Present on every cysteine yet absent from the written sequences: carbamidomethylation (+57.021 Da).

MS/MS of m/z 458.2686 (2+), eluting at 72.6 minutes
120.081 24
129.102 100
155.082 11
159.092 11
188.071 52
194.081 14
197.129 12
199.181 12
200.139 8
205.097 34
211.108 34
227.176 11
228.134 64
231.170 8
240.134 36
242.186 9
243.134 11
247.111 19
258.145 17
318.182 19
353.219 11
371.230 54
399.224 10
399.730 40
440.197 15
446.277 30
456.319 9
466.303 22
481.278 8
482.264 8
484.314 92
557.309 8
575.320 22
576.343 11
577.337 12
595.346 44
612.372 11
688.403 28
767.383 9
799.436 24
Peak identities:
* 484.314 = internal LEKI
* 228.134 = b2
* 371.230 = internal LEK
* 399.730 = y6-H2O^2
* 211.108 = b2-NH3
* 205.097 = y1
* 446.277 = y3
* 688.403 = y5
* 799.436 = y6-NH3
* 575.320 = y4
* 318.182 = y2
* 159.092 = imm W
* 353.219 = internal LEK-H2O
* 557.309 = y4-H2O
* 200.139 = a2
Interpretation: VQLEKIW, probability 99%
PTMs: none; Chemical formula: C44H70N10O11; Bonds covered: 5 of 6; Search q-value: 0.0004; Protein match: Carnitine O-acetyltransferase (CRAT, P43155); Protein's organism: Homo sapiens; Order taken from the database: V1-Q2

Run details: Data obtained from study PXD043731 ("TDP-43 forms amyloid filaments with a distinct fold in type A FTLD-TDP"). Sampled organism(s): Homo sapiens. Enzyme used for proteolysis: chymotrypsin. Note that the data were acquired on Orbitrap Eclipse with HCD fragmentation.